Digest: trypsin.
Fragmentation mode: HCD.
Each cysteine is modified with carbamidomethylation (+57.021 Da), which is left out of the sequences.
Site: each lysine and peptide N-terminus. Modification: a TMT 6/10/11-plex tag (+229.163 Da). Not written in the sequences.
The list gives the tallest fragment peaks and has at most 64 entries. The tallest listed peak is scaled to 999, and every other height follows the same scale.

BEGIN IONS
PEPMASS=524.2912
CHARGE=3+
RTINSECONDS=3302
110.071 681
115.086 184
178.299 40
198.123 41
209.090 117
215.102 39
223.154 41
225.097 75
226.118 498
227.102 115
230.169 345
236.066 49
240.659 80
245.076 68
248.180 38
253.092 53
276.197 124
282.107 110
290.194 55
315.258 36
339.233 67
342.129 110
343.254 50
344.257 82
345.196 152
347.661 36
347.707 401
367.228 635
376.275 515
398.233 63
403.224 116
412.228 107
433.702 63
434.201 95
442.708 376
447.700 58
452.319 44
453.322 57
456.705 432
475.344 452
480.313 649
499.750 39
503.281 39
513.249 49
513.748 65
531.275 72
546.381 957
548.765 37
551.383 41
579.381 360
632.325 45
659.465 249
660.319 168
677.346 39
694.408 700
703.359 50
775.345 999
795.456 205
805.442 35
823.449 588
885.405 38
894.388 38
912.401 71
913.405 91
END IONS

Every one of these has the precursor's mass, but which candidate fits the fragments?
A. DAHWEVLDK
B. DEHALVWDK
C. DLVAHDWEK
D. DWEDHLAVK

D, i.e. DWEDHLAVK. Matched b and y ions by option: 2 for A, 2 for B, 2 for C and 12 for D.

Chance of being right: 99%
Peak labels: y1 +K at 376.28 | y2 +V at 475.34 | y3 +A at 546.38 | y4 +L at 659.47 | b1 +D at 345.20 | b2 +W at 531.28 | b3 +E at 660.32 | b4 +D at 775.35 | b5 +H at 912.40 | b5^2 at 456.71 | b6^2 +L at 513.25 | b7^2 +A at 548.77 | b5-H2O at 894.39 | b5-H2O^2 at 447.70 | a2 at 503.28 | a3 at 632.33 | int DH-CO at 225.10 | int ED at 245.08 | int DH at 253.09 | immonium H at 110.07 | cleaved tag at 230.17